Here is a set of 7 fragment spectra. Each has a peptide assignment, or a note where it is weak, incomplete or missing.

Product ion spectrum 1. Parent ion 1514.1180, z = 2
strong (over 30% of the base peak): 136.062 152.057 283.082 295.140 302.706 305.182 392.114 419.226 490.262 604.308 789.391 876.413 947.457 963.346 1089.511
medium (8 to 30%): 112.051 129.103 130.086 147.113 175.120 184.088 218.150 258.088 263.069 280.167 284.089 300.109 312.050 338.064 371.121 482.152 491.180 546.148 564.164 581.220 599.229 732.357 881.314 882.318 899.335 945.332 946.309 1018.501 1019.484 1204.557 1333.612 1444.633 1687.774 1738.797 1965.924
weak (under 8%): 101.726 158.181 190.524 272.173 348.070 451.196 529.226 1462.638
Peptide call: GDDM[+15.9949]EVDNAPLS[+79.9663]PQQEDAAASGGANANSAK with an M+1 precursor
ID confidence: more likely than not
Other possibilities: GDDM[+15.9949]EVDNAPLS[+79.9663]PQQ[+0.9840]EDAAASGGANANSAK - less likely
A deamidated peptide is hard to tell from a heavier isotope of the unmodified one.
Annotation (top candidate):
m/z 147.11: y1
m/z 218.15: y2
m/z 305.18: y3
m/z 419.23: y4
m/z 490.26: y5
m/z 604.31: y6
m/z 732.36: y8
m/z 789.39: y9
m/z 876.41: y10
m/z 947.46: y11
m/z 1018.50: y12
m/z 1089.51: y13
m/z 1204.56: y14
m/z 1333.61: y15
m/z 564.16: b5
m/z 963.35: b9
m/z 129.10: y1-H2O
m/z 130.09: y1-NH3
m/z 1444.63: y16-NH3
m/z 1965.92: y21-H3PO4
m/z 371.12: b4-CH4SO
m/z 546.15: b5-H2O
m/z 599.23: b6-CH4SO
m/z 899.34: b9-CH4SO
m/z 945.33: b9-H2O
m/z 946.31: b9-NH3
m/z 263.07: int(DM[+15.9949])
m/z 392.11: int(DM[+15.9949]E)
m/z 491.18: int(DM[+15.9949]EV)

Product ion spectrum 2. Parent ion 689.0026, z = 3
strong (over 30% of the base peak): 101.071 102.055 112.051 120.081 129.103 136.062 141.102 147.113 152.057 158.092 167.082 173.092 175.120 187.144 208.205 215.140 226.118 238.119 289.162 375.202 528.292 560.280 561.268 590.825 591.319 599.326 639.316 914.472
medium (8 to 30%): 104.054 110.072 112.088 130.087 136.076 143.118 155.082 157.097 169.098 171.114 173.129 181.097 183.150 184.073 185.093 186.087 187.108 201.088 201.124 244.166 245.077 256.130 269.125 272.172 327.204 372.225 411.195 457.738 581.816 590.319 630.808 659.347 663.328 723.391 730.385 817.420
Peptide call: NATAGAAGIGS[+79.9663]VVPSAVGVDNR with an M+2 precursor
ID confidence: more likely than not
Other possibilities: NAT[+79.9663]AGAAGIGSVVPSAVGVDNR with an M+2 precursor - less likely
These differ only in where the modification sits.
Annotation (top candidate):
m/z 175.12: y1
m/z 289.16: y2
m/z 560.28: y5
m/z 659.35: y6
m/z 730.39: y7
m/z 817.42: y8
m/z 914.47: y9
m/z 457.74: y9++
m/z 186.09: b2
m/z 591.32: y12-H3PO4++
m/z 269.13: b3-H2O
m/z 158.09: a2
m/z 238.12: int(PSA-H2O)
m/z 256.13: int(PSA)
m/z 327.20: int(AVGV)
m/z 112.09: imm(R-NH3)

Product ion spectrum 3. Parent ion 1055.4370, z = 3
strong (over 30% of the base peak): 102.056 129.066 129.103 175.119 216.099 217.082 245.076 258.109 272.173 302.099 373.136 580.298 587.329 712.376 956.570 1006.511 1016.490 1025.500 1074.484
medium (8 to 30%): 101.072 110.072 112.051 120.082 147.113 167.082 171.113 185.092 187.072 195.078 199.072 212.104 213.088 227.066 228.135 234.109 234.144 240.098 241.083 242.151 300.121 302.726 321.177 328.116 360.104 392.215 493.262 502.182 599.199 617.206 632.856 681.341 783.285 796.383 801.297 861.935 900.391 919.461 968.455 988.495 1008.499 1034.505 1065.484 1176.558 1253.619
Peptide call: AGEDEDTTVPDDASIRS[+79.9663]HT[+79.9663]PLTDSTASSK with an M+1 precursor
ID confidence: about even
Other possibilities: AGEDEDTTVPDDAS[+79.9663]IRSHT[+79.9663]PLTDSTASSK with an M+1 precursor - less likely; AGEDEDTTVPDDAS[+79.9663]IRS[+79.9663]HTPLTDSTASSK with an M+1 precursor - less likely
These differ only in where the modification sits.
Annotation (top candidate):
m/z 147.11: y1
m/z 234.14: y2
m/z 321.18: y3
m/z 392.22: y4
m/z 493.26: y5
m/z 580.30: y6
m/z 1006.51: y10
m/z 129.07: b2
m/z 258.11: b3
m/z 373.14: b4
m/z 502.18: b5
m/z 617.21: b6
m/z 129.10: y1-H2O
m/z 988.50: y10-H2O
m/z 1074.48: y20-H3PO4++
m/z 240.10: b3-H2O
m/z 599.20: b6-H2O
m/z 801.30: b8-H2O
m/z 101.07: a2
m/z 302.10: int(GED)
m/z 328.12: int(PDD)
m/z 360.10: int(DED)
m/z 102.06: imm(E)
m/z 110.07: imm(H)

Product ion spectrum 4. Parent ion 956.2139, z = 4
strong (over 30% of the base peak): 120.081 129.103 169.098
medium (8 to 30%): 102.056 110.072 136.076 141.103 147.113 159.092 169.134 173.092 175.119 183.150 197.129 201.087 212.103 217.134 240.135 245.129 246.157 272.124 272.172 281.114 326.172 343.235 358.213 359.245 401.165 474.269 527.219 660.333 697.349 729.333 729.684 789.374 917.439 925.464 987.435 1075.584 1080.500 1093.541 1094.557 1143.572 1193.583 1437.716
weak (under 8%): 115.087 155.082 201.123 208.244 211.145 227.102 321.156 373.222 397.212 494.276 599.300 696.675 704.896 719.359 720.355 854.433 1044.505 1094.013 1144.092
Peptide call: DRDAS[+79.9663]PVPSRPRT[+79.9663]PVPAPEVVPFLYQEADDIAR with an M+1 precursor
ID confidence: about even
Other possibilities: DRDAS[+79.9663]PVPS[+79.9663]RPRTPVPAPEVVPFLYQEADDIAR with an M+1 precursor - less likely
These differ only in where the modification sits.
Annotation (top candidate):
m/z 175.12: y1
m/z 246.16: y2
m/z 359.25: y3
m/z 474.27: y4
m/z 660.33: y6
m/z 789.37: y7
m/z 917.44: y8
m/z 1080.50: y9
m/z 1193.58: y10
m/z 1437.72: y12
m/z 719.36: y12++
m/z 729.33: b19+++
m/z 527.22: b5-H3PO4
m/z 1044.51: b19-H3PO4++
m/z 1143.57: b21-H3PO4++
m/z 326.17: int(PEV)
m/z 358.21: int(PFL)
m/z 397.21: int(APEV)
m/z 102.06: imm(E)
m/z 120.08: imm(F)
m/z 136.08: imm(Y)

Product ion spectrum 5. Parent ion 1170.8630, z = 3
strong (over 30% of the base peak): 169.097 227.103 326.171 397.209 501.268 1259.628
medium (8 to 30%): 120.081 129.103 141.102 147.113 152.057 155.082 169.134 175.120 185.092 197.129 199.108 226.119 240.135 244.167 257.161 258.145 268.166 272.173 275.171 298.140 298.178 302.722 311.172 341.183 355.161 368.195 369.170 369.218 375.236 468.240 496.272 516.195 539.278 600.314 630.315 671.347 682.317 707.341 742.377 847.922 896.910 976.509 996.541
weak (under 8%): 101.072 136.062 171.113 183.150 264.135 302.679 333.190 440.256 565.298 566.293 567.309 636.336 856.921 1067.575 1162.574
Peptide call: ESGILLEDDDSQQLSSPPSAT[+79.9663]PGEGGGESTISLR with an M+1 precursor
ID confidence: less likely
Other possibilities: ESGILLEDDDSQQLSSPPS[+79.9663]ATPGEGGGESTISLR with an M+1 precursor - less likely; ES[+79.9663]GILLEDDDSQQLSSPPSATPGEGGGESTISLR with an M+1 precursor - less likely
These differ only in where the modification sits.
Annotation (top candidate):
m/z 175.12: y1
m/z 375.24: y3
m/z 976.51: y10
m/z 1162.57: y12
m/z 1259.63: y13
m/z 630.32: y13++
m/z 896.91: y18++
m/z 847.92: y18-H3PO4++
m/z 101.07: imm(Q)

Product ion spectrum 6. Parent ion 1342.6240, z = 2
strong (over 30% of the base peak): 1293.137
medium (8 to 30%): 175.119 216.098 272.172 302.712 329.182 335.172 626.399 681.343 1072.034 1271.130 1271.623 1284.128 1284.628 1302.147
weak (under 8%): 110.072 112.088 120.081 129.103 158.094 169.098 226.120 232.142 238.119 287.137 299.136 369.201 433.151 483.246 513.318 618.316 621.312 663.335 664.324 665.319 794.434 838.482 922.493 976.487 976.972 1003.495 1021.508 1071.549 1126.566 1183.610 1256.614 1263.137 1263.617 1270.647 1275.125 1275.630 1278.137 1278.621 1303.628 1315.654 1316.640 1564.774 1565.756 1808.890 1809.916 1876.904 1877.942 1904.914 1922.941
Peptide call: TANFLSGSSRPQS[+79.9663]SGGFGAIPTNHGR with an M+1 precursor
ID confidence: more likely than not
Other possibilities: TANFLSGS[+79.9663]SRPQSSGGFGAIPTNHGR with an M+1 precursor - less likely
These differ only in where the modification sits.
Annotation (top candidate):
m/z 175.12: y1
m/z 232.14: y2
m/z 369.20: y3
m/z 483.25: y4
m/z 681.34: y6
m/z 794.43: y7
m/z 922.49: y9
m/z 1126.57: y11
m/z 1183.61: y12
m/z 1270.65: y13
m/z 287.14: b3
m/z 1021.51: b10
m/z 158.09: y1-NH3
m/z 663.34: y6-H2O
m/z 664.32: y6-NH3
m/z 1564.77: y16-H3PO4
m/z 976.49: y20-H3PO4++
m/z 1003.50: b10-H2O
m/z 1315.65: b13-H3PO4
m/z 1904.91: b20-H3PO4
m/z 1293.14: precursor-H3PO4++
m/z 216.10: int(TN)
m/z 226.12: int(PQ)
m/z 110.07: imm(H)
m/z 112.09: imm(R-NH3)
m/z 120.08: imm(F)

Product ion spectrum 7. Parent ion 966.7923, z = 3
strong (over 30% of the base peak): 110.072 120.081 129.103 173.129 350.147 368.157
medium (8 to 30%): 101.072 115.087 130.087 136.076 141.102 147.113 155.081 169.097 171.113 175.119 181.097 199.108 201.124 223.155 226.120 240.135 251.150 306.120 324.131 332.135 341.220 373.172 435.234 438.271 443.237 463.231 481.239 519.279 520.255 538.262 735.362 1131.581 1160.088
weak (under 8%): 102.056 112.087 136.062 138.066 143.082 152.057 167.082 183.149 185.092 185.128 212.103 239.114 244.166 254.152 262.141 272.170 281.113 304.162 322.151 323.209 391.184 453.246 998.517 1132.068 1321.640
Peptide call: ETHLGPLSSPFSRS[+79.9663]PSTSTITDKEDK with an M+1 precursor
ID confidence: about even
Other possibilities: ETHLGPLSS[+79.9663]PFSRSPSTSTITDKEDK with an M+1 precursor - less likely; ETHLGPLSSPFS[+79.9663]RSPSTSTITDKEDK with an M+1 precursor - less likely; ETHLGPLS[+79.9663]SPFSRSPSTSTITDKEDK with an M+1 precursor - less likely
These differ only in where the modification sits.
Annotation (top candidate):
m/z 147.11: y1
m/z 262.14: y2
m/z 391.18: y3
m/z 519.28: y4
m/z 735.36: y6
m/z 1321.64: y12
m/z 368.16: b3
m/z 481.24: b4
m/z 538.26: b5
m/z 129.10: y1-H2O
m/z 130.09: y1-NH3
m/z 373.17: y3-H2O
m/z 1131.58: y21-H3PO4++
m/z 1160.09: y22-H3PO4++
m/z 350.15: b3-H2O
m/z 463.23: b4-H2O
m/z 520.26: b5-H2O
m/z 102.06: a1
m/z 453.25: a4
m/z 155.08: int(GP)
m/z 167.08: int(SP-H2O)
m/z 171.11: int(LG)
m/z 173.13: int(LS-CO)
m/z 185.09: int(SP)
m/z 201.12: int(LS)
m/z 223.16: int(HL-CO)
m/z 239.11: int(TH)
m/z 251.15: int(HL)
m/z 110.07: imm(H)
m/z 112.09: imm(R-NH3)
m/z 120.08: imm(F)

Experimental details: Taxonomy: Neurospora crassa. Proteins were subjected to digestion with trypsin. Note that the instrument was Q Exactive.